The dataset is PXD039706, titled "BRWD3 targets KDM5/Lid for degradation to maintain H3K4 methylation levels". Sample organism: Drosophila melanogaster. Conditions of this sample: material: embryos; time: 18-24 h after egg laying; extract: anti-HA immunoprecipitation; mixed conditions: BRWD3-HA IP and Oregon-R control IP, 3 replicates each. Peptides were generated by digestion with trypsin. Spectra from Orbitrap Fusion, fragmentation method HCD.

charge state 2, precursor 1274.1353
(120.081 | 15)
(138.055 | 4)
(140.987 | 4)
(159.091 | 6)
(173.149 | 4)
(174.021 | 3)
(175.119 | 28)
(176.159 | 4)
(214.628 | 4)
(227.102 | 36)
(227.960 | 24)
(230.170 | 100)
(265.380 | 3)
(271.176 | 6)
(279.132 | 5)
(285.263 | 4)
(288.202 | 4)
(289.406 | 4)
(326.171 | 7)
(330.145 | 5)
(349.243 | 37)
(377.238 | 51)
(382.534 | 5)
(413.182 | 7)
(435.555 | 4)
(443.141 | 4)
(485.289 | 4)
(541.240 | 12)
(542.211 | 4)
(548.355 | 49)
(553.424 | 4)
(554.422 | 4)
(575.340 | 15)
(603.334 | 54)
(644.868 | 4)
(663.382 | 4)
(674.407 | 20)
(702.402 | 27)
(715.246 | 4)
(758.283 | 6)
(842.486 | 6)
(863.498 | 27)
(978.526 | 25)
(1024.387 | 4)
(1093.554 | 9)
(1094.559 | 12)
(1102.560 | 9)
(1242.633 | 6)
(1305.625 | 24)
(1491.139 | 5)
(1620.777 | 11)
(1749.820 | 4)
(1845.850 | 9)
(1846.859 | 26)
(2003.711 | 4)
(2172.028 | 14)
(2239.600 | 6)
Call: [TMT6plex]-FPEVPEWQPDDDVTDFILR 99%
Monoisotopic mass: 2546.2532 Da | Mass error: +1.1 ppm | Share of listed intensity explained: 76% | Bond coverage: 11 of 18 | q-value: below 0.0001 | Protein match: DNA-directed RNA polymerase I subunit RPA2 (Polr1B, P20028) | Organism: Drosophila melanogaster
Peak labels:
- imm. F, 120.081
- imm. W, 159.091
- y1, 175.119
- internal PE, 227.102
- cleaved tag, 230.170
- y2-NH3, 271.176
- y2, 288.202
- internal PEV, 326.171
- a1, 349.243
- b1, 377.238
- internal PEW, 413.182
- internal PDDD, 443.141
- internal PEWQ, 541.240
- internal PDDDV, 542.211
- y4, 548.355
- a3, 575.340
- b3, 603.334
- y5, 663.382
- a4, 674.407
- b4, 702.402
- y7, 863.498
- y8, 978.526
- y9, 1093.554
- y9 M+1, 1094.559
- b8, 1242.633
- y11, 1305.625
- y15, 1845.850